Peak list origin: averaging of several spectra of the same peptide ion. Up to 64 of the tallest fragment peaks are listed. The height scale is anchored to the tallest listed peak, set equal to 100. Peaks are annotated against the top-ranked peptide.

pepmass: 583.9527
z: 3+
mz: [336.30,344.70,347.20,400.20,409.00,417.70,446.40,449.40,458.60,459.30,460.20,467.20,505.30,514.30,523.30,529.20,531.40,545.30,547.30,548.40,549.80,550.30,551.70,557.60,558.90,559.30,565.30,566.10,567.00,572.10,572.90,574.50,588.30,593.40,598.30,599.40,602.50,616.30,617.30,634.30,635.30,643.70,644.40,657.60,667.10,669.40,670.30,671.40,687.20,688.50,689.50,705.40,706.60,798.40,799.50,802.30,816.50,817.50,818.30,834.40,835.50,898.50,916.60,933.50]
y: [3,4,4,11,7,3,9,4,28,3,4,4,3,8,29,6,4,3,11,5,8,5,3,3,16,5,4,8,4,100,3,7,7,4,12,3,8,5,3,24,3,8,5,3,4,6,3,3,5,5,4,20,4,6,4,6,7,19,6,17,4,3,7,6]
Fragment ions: b3 at 347.20, y8++ at 417.70, y4 at 446.40, b4 at 460.20, b9++ at 523.30, y5 at 547.30, y5 isotope at 548.40, b10-H2O++ at 549.80, b10++ at 558.90, b5 at 588.30, b11++ at 602.50, y6-H2O at 616.30, y6 at 634.30, y6 isotope at 635.30, y7 at 705.40, y7 isotope at 706.60, b7 at 817.50, y8 at 834.40, y8 isotope at 835.50, y9 at 933.50
Leading candidate: M[Oxidation]QALQTQVEASTNNAK
Confidence: 0.99
Alternatives: none found
Chemical formula: C70H120N22O28S
Organism: Schizosaccharomyces pombe

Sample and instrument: This one is from Schizosaccharomyces pombe. Note that fragmentation was by CID. The fragment scans are low resolution (about ±0.5 m/z).